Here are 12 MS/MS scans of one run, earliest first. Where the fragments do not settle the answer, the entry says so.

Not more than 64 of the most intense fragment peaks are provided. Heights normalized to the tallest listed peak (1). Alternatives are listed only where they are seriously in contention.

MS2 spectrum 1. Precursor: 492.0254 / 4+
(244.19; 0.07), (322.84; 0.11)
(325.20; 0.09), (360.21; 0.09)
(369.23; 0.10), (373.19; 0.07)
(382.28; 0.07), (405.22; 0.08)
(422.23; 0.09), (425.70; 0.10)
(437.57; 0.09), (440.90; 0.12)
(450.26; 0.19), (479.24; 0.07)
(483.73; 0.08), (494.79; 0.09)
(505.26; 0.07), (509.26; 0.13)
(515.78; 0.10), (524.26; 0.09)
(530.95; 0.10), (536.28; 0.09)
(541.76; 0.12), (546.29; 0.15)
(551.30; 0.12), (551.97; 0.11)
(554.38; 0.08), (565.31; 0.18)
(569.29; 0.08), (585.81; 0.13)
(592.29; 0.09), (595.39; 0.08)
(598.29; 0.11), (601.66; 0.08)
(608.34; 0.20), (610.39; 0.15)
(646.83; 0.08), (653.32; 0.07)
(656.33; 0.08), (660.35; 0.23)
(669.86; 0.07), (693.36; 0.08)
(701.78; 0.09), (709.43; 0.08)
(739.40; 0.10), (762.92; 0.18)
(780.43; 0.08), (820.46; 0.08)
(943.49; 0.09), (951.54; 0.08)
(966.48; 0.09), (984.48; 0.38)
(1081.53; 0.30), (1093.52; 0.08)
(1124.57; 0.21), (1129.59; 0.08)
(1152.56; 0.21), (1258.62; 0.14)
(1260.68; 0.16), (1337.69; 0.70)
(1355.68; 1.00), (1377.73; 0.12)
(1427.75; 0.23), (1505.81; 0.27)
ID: VTIKPAPETEK[+57.0215]RPQDAK
Estimated confidence: 0.15
Alternative assignments: VTIKPAPETEKRPQD[+57.0215]AK, probability 0.15; none of these, probability 0.70
The fragments leave the site open.
Precursor neutral mass: 1964.072 Da
Identified fragments for the first candidate:
  450.26 y7 2+
  1129.59 y9
  565.31 y9 2+
  1258.62 y10
  1355.68 y11
  551.30 y14 3+
  610.39 b6
  1337.69 y11-H2O

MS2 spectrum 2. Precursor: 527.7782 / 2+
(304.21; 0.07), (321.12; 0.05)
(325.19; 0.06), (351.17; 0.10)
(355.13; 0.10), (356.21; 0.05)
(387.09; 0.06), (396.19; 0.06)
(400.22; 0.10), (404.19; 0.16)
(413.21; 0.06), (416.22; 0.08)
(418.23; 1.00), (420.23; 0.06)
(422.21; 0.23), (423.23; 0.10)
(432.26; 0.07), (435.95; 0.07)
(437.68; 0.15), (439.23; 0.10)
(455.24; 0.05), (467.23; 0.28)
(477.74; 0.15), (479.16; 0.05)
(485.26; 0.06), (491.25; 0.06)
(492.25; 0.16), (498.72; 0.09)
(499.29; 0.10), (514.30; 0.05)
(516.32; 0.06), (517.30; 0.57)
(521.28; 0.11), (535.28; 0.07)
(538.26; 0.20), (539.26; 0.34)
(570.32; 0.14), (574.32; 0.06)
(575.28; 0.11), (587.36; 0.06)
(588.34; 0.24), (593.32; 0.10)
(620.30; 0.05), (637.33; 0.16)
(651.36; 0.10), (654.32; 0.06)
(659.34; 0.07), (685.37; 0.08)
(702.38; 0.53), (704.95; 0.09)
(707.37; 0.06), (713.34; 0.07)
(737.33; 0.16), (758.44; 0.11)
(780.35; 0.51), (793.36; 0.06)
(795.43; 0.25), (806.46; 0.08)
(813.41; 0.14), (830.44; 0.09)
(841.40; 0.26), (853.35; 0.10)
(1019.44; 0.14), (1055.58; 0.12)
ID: [-18.0106]-EGQAVAVPSSK
Estimated confidence: 0.40
Alternative assignments: none of these, probability 0.60
Precursor neutral mass: 1053.542 Da
Identified fragments:
  418.23 y4
  517.30 y5
  588.34 y6
  758.44 y8
  467.23 b5
  538.26 b6
  637.33 b7
  400.22 y4-H2O
  499.29 y5-H2O
  570.32 y6-H2O
  620.30 b7-NH3
  439.23 a5

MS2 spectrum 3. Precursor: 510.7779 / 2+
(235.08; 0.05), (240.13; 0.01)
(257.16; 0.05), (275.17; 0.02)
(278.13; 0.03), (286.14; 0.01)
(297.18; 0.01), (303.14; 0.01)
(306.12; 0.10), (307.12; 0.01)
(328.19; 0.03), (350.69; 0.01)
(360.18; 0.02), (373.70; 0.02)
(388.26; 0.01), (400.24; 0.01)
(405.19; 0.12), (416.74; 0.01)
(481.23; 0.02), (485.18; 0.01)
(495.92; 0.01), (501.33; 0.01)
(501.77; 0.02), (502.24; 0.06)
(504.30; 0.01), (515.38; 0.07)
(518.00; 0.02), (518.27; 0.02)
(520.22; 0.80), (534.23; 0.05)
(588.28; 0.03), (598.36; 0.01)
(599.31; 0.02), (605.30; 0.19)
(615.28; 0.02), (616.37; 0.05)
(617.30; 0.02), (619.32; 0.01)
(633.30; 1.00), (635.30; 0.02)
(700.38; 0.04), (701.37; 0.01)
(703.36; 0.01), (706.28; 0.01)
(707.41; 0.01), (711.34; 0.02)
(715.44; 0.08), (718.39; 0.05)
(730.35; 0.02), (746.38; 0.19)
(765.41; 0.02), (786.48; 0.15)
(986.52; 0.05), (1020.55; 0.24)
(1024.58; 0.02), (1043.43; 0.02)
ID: D[-18.0106]HAVDLIQK
Estimated confidence: 0.90
Alternative assignments: n/a
Elemental formula: C45H73N13O14
Precursor neutral mass: 1019.541 Da
Stretches of unproven order: D1-H2, Q8-K9
Identified fragments:
  275.17 y2
  388.26 y3
  501.33 y4
  616.37 y5
  715.44 y6
  786.48 y7
  235.08 b2
  306.12 b3
  405.19 b4
  520.22 b5
  633.30 b6
  746.38 b7
  373.70 b7 2+
  257.16 y2-H2O
  598.36 y5-H2O
  615.28 b6-H2O
  278.13 a3
  605.30 a6
  718.39 a7
  501.77 precursor-H2O 2+
  1020.55 precursor
  286.14 int AVD
  328.19 int VDL

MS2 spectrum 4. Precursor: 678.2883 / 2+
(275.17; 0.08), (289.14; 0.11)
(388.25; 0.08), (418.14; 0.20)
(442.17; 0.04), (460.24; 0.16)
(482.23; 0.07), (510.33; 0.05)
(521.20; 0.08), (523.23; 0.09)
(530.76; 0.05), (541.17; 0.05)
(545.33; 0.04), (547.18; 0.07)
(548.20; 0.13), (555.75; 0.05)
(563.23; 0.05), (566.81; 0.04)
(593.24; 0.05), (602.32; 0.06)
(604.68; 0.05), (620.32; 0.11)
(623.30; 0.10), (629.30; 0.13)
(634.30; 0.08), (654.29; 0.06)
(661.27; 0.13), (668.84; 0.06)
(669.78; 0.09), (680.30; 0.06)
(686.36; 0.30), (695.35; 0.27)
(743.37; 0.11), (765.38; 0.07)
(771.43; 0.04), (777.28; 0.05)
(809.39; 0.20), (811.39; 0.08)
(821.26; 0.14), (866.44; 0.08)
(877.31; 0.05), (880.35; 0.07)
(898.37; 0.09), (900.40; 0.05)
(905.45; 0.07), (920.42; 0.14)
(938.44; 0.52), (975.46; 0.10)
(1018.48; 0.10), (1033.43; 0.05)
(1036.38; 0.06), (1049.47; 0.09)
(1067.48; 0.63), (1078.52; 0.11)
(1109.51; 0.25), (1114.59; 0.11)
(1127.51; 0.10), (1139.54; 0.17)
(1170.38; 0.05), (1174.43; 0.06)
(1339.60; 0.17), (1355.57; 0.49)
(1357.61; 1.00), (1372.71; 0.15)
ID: [+57.0215]-C[+57.0215]AEENC[+57.0215]FIQK
Estimated confidence: 0.75
Alternative assignments: none of these, probability 0.25
Precursor neutral mass: 1354.562 Da
Identified fragments:
  275.17 y2
  388.25 y3
  695.35 y5
  809.39 y6
  938.44 y7
  1067.48 y8
  418.14 b3
  547.18 b4
  821.26 b6
  920.42 y7-H2O
  1049.47 y8-H2O
  669.78 precursor-NH3 2+
  1355.57 precursor

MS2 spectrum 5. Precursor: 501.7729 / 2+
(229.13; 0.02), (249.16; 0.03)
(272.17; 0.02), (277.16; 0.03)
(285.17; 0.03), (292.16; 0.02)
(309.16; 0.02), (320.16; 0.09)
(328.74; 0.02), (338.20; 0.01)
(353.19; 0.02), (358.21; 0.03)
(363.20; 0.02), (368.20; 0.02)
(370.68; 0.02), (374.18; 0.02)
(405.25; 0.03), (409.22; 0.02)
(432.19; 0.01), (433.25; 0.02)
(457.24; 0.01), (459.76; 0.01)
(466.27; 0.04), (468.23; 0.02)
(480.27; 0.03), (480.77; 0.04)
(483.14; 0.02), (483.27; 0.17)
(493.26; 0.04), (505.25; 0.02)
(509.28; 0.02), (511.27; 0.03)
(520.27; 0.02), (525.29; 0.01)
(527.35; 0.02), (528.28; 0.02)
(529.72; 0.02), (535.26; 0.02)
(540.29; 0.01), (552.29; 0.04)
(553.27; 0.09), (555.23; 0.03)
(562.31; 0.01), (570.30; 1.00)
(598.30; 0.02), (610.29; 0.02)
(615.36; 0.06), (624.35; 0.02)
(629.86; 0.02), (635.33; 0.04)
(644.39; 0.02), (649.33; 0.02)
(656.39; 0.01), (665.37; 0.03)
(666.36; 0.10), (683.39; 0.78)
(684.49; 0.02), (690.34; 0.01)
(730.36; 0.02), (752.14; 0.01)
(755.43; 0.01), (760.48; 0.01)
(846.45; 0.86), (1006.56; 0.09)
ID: unassigned
Precursor neutral mass: 1001.531 Da

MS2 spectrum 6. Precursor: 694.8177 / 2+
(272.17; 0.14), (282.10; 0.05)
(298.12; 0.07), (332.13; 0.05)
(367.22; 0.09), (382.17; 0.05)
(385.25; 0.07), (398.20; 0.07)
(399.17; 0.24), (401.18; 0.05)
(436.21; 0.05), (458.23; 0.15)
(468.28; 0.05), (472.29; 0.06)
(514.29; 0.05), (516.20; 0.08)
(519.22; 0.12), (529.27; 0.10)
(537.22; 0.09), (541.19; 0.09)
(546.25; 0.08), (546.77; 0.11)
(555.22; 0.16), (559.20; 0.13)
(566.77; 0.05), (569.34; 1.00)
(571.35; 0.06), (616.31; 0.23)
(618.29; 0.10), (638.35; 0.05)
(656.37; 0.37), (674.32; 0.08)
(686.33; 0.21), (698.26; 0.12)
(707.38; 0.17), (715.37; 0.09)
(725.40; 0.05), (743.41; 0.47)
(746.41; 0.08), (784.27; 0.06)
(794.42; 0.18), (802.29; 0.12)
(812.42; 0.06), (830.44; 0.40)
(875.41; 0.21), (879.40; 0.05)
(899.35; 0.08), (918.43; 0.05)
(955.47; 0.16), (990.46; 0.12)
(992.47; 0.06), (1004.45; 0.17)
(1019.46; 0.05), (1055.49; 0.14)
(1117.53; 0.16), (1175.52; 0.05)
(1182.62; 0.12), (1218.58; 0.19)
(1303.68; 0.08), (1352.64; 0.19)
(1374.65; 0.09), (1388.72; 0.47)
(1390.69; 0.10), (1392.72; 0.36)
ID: EWT[-18.0106]C[+57.0215]SSSPSLPR
Estimated confidence: 0.65
Alternative assignments: E[-18.0106]WTC[+57.0215]SSSPSLPR, probability 0.20
The fragments leave the site open.
Precursor neutral mass: 1387.621 Da
Identified fragments for the first candidate:
  272.17 y2
  385.25 y3
  472.29 y4
  569.34 y5
  656.37 y6
  743.41 y7
  830.44 y8
  990.46 y9
  399.17 b3
  559.20 b4
  638.35 y6-H2O
  725.40 y7-H2O
  812.42 y8-H2O
  1055.49 y10-H2O
  298.12 b2-H2O
  541.19 b4-H2O
  802.29 b7-H2O

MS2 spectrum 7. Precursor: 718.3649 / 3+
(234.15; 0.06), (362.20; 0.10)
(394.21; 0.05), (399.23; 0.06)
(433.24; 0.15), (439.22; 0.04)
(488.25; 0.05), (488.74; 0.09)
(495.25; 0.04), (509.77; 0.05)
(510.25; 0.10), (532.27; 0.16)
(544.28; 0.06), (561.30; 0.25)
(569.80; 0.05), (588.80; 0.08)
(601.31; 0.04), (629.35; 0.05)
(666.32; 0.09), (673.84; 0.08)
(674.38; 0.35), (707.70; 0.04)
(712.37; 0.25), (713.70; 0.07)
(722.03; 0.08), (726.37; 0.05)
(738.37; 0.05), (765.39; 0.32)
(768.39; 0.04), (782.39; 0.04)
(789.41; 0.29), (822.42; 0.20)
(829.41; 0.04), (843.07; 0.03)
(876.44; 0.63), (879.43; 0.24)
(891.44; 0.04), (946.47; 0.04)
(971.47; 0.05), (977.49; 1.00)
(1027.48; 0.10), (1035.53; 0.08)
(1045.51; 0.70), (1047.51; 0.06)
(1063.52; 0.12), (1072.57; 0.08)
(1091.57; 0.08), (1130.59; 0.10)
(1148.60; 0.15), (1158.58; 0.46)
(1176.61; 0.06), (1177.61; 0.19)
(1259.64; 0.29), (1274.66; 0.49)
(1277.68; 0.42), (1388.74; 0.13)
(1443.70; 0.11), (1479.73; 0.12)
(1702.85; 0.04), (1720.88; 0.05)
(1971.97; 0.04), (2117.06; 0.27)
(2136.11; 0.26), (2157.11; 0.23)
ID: ATVHEQVGGPSLTSDLQAQSK
Estimated confidence: 0.99
Alternative assignments: n/a
Elemental formula: C90H149N27O34
Precursor neutral mass: 2152.073 Da
Stretches of unproven order: A1-Q6, S20-K21
Identified fragments:
  234.15 y2
  362.20 y3
  433.24 y4
  561.30 y5
  674.38 y6
  789.41 y7
  876.44 y8
  977.49 y9
  1177.61 y11
  1274.66 y12
  666.32 b6
  765.39 b7
  822.42 b8
  879.43 b9
  488.74 b10 2+
  1063.52 b11
  532.27 b11 2+
  1176.61 b12
  588.80 b12 2+
  1479.73 b15
  1720.88 b17
  544.28 y5-NH3
  1072.57 y10-H2O
  1045.51 b11-H2O
  1158.58 b12-H2O
  1259.64 b13-H2O
  673.84 b14-H2O 2+
  1702.85 b17-H2O
  1035.53 a11
  1148.60 a12
  712.37 precursor-H2O 3+
  399.23 int PSLT

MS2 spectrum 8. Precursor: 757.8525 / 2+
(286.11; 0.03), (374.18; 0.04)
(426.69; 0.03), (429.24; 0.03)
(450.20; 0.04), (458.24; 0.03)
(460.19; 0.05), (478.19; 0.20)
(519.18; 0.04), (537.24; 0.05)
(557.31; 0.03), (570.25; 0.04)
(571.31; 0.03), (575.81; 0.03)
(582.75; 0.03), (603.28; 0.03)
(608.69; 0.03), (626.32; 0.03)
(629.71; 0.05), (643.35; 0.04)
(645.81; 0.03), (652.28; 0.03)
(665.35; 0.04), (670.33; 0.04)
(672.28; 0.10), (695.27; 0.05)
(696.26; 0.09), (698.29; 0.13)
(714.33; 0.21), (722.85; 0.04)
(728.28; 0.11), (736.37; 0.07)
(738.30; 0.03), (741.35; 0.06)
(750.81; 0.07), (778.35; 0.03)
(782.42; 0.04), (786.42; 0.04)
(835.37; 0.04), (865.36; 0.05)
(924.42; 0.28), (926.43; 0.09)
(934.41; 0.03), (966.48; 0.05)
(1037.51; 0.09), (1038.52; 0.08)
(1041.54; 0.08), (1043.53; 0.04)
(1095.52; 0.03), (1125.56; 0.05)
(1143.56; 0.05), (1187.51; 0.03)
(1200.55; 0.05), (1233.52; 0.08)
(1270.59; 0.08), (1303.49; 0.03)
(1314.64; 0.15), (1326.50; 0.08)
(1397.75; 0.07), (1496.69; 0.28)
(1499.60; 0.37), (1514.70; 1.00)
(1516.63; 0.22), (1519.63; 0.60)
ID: EANYIGSDKYFHA
Estimated confidence: 0.80
Alternative assignments: none of these, probability 0.20
Precursor neutral mass: 1513.690 Da
Identified fragments:
  374.18 y3
  537.24 y4
  665.35 y5
  924.42 y8
  1037.51 y9
  1200.55 y10
  478.19 b4
  460.19 b4-H2O
  1270.59 b11-H2O
  450.20 a4
  1514.70 precursor

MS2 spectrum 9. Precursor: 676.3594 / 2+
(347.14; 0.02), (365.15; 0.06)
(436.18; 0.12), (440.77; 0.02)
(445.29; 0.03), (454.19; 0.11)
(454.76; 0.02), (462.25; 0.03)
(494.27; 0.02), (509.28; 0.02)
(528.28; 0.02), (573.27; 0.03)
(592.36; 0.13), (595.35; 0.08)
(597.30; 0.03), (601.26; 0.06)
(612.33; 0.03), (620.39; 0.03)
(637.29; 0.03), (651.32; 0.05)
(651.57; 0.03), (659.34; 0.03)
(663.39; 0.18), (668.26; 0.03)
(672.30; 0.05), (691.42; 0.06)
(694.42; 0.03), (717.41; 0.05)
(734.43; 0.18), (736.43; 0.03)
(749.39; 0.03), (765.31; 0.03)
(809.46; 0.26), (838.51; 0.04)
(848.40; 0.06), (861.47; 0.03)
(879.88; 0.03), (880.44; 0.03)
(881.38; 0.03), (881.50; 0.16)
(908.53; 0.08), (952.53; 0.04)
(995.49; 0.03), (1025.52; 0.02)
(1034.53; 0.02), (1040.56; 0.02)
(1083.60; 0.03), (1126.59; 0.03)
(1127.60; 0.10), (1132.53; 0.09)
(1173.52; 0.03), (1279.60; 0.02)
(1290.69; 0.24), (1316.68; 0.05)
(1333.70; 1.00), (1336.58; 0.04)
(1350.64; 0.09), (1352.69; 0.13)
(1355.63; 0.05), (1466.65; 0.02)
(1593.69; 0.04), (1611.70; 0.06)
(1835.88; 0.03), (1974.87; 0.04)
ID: QPSSAFAAFVK[+43.0058]R
Estimated confidence: 0.90
Alternative assignments: n/a
Elemental formula: C61H94N18O17
Precursor neutral mass: 1350.704 Da
Stretches of unproven order: V10-R12
Identified fragments:
  445.29 y3
  592.36 y4
  663.39 y5
  734.43 y6
  881.50 y7
  952.53 y8
  1126.59 y10
  612.33 y11 2+
  717.41 y6-NH3
  454.19 b5-NH3
  601.26 b6-NH3
  672.30 b7-NH3

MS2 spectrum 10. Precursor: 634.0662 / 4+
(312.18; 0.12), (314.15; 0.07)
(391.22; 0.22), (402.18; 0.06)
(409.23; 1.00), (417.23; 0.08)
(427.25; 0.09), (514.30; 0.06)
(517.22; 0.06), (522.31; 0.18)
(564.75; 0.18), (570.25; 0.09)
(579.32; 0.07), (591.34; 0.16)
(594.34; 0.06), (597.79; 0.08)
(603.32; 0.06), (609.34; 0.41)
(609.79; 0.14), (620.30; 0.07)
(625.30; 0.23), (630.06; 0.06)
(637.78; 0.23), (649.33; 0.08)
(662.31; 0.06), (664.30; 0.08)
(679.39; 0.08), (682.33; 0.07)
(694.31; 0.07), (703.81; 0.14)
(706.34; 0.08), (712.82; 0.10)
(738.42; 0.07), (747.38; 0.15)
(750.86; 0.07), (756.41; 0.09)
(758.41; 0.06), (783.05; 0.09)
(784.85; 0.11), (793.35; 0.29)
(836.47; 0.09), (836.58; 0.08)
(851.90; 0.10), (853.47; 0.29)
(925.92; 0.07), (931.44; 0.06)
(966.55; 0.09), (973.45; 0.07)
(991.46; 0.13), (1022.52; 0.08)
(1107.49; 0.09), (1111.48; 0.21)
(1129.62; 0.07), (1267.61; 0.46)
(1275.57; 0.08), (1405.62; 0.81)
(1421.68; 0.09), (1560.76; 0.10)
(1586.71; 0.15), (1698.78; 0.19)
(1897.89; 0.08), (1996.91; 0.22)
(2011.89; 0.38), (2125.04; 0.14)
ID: FFTREPQDT[-18.0106]YHYLPFSLPHR
Estimated confidence: 0.15
Alternative assignments: FFT[-18.0106]REPQDTYHYLPFSLPHR, probability 0.10; FFTREPQD[-18.0106]TYHYLPFSLPHR, probability 0.10; FFTRE[-18.0106]PQDTYHYLPFSLPHR, probability 0.05; none of these, probability 0.60
The fragments leave the site open.
Precursor neutral mass: 2532.236 Da
Identified fragments for the first candidate:
  312.18 y2
  409.23 y3
  522.31 y4
  609.34 y5
  756.41 y6
  853.47 y7
  966.55 y8
  1129.62 y9
  2125.04 b17
  391.22 y3-H2O
  591.34 y5-H2O
  664.30 b5-NH3
  694.31 b11-NH3 2+

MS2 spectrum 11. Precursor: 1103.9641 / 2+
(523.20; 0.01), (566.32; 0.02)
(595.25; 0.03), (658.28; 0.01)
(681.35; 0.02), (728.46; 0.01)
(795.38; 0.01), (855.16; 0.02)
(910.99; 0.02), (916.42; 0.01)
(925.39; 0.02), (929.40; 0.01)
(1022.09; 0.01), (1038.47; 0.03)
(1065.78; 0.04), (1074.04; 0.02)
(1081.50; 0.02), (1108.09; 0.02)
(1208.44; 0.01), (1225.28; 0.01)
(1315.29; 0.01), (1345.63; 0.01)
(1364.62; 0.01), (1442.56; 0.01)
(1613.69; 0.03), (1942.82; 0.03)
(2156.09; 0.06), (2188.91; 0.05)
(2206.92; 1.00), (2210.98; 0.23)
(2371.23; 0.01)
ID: TYGLC[+57.0215]GIC[+57.0215]DEN[+0.9840]GANDFMLR
Estimated confidence: 0.85
Alternative assignments: none of these, probability 0.15
Elemental formula: C91H139N25O33S3
Precursor neutral mass: 2205.914 Da
Stretches of unproven order: T1-Y2, G3-C5, G6-I7, D9-E10, N11-A13, F16-R19
Identified fragments:
  566.32 y4
  681.35 y5
  795.38 y6
  1038.47 y9
  1442.56 y12
  1942.82 y17
  595.25 b5
  925.39 b8
  2206.92 precursor

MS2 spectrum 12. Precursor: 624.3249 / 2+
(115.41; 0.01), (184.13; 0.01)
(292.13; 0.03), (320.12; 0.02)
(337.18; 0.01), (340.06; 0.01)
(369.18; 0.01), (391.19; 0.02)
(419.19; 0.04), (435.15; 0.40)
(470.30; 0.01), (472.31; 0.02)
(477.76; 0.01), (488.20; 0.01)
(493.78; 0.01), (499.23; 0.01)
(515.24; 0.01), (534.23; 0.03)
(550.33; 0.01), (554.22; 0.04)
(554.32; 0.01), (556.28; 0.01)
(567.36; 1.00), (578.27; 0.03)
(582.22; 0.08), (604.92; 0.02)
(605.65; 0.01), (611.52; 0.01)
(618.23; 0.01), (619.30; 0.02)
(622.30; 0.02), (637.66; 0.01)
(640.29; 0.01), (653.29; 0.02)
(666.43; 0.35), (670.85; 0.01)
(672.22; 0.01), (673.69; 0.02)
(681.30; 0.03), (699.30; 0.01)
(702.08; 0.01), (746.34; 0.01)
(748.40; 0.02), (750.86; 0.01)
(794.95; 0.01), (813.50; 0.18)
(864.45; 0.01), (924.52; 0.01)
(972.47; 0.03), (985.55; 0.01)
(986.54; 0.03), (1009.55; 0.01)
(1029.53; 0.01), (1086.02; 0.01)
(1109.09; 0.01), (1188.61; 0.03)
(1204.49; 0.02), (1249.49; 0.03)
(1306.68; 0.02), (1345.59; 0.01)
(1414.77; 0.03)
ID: [+57.0215]-DFDFVPPVVR
Estimated confidence: 0.65
Alternative assignments: none of these, probability 0.35
Precursor neutral mass: 1246.635 Da
Identified fragments:
  470.30 y4
  567.36 y5
  666.43 y6
  813.50 y7
  320.12 b2
  435.15 b3
  582.22 b4
  550.33 y5-NH3
  292.13 a2

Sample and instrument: The origin of the sample is Homo sapiens. Leaflet tissue homogenised in T-PER with protease inhibitors, acetone precipitation, urea, DTT/iodoacetamide, trypsin digestion, C18 ZipTip desalting; nanoUHPLC C18 (Bruker Fifteen column), timsTOF Pro DDA-PASEF, positive mode. Digested with trypsin.